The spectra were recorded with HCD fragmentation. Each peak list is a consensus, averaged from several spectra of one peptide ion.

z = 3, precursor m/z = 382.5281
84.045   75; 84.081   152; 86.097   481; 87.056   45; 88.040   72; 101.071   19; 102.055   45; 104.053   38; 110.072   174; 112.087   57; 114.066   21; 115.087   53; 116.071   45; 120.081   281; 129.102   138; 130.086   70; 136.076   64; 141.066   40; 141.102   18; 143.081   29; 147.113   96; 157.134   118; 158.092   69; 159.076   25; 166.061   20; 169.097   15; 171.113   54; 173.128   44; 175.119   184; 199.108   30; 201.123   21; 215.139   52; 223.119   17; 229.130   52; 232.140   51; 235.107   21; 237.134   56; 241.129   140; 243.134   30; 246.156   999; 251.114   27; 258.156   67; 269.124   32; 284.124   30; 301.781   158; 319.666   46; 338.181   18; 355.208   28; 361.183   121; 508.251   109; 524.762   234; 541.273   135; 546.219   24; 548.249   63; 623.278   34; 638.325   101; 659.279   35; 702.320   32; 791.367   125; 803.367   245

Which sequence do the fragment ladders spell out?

Precursor m/z 382.5281, charge 3+, neutral mass 1144.562 Da.

The y series goes from the C-terminus, and its starting value is water plus a proton (19.018):
y1 175.119: +156.101 = R
y2 246.156: +71.037 = A
y3 361.183: +115.027 = D
y4 508.251: +147.068 = F
y5 623.278: +115.027 = D
y7 791.367: +168.089 = a gap, perhaps A + P
Subtracting the last y ion from MH+: 354.20 = residues left unassigned

b ladder from the N-terminus, baseline proton = 1.007:
b2 199.108: +198.101 = a gap, perhaps P + T
b3 355.208: +156.100 = R
b? 638.325: +283.117 = a gap, perhaps P + W

Sequence with mass gaps: <gap 198.101>R<gap 168.089>DFDAR.

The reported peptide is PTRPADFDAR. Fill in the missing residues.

198.101: PT, 198.100 by calculation
168.089: PA, 168.090 by calculation
The peptide's calculated mass is 1144.563 Da.

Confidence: secure
Peak annotations:
88.04,imm(D)
112.09,imm(R-NH3)
120.08,imm(F)
141.10,internal PA-CO
158.09,y1-NH3
169.10,internal PA
171.11,a2
175.12,y1
199.11,b2
229.13,y2-NH3
246.16,y2
258.16,internal TR
284.12,internal PAD
319.67,b6^2
338.18,b3-NH3
355.21,b3
361.18,y3
508.25,y4
524.76,y9^2
546.22,internal PADFD
623.28,y5
638.33,b6
791.37,y7